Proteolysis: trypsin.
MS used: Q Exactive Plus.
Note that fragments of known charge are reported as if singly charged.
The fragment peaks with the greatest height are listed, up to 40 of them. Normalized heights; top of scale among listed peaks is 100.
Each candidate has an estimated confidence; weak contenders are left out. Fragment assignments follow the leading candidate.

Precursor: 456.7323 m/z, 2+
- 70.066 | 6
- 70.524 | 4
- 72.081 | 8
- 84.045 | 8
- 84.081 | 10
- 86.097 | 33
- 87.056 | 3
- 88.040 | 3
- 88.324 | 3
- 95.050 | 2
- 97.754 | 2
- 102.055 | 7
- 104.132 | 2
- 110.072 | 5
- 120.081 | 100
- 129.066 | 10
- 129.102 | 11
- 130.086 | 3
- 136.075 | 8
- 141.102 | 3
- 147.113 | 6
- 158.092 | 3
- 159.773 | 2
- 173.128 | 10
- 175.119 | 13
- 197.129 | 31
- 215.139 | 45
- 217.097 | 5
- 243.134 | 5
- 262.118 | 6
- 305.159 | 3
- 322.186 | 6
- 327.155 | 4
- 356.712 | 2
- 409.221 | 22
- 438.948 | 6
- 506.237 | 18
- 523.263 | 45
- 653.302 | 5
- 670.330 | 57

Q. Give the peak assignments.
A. E-H2O immonium (84.045) | L/I immonium (86.097) | N immonium (87.056) | a1 (102.055) | F immonium (120.081) | y1-NH3 (158.092) | y1 (175.119) | a2 (215.139) | b2 (243.134) | int. FN (262.118) | y2-NH3 (305.159) | y2 (322.186) | y5-NH3++ (327.155) | y3 (409.221) | y4-NH3 (506.237) | y4 (523.263) | y5-NH3 (653.302) | y5 (670.330)

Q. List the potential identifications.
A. EIFNSFR
How sure: high

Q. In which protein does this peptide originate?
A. alpha-L-fucosidase (Fjoh_2040, A5FIA5), residues 162 to 168.

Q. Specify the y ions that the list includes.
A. y1, y2, y3, y4 and y5.

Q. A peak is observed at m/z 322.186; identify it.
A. Peak m/z 322.186 -> y2: the last 2 residues (FR), charge 1+.

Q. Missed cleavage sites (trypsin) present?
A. The peptide contains none.